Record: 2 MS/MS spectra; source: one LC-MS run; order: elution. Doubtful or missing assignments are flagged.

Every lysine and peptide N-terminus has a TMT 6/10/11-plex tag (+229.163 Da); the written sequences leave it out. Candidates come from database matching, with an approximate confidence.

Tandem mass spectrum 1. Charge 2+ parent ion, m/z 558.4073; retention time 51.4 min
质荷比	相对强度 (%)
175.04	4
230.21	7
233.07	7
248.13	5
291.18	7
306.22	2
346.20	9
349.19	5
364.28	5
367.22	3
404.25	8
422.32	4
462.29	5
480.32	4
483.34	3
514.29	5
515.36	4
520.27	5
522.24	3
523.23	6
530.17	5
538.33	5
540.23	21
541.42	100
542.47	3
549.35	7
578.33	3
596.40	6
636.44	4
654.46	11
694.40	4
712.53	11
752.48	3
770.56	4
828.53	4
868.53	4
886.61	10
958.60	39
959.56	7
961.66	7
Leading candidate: unknown

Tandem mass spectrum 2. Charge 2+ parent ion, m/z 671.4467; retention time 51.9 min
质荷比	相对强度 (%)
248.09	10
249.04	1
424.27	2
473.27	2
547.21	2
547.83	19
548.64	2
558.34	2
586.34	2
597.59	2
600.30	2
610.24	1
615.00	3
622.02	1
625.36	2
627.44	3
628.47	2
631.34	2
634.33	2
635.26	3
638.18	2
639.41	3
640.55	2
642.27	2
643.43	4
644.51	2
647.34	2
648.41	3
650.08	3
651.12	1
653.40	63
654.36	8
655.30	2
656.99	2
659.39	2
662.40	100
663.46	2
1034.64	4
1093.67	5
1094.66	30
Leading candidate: no confident match

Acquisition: Sample species: Homo sapiens. The study examines which biological processes MYDGF regulates in lung cells, following its identification as a candidate regulator in EGFR wild-type lung adenocarcinoma. Cells from a normal lung fibroblast line, an EGFR wild-type and an EGFR-mutant adenocarcinoma line were treated with control or MYDGF siRNA and compared by TMT 6-plex proteomics. All six runs are strong cation exchange fractions of one pooled TMT mix. Digested with trypsin. Mass spectrometer Orbitrap Fusion Lumos, fragmentation CID. Fragments were measured at unit resolution, so match them within 0.5 m/z.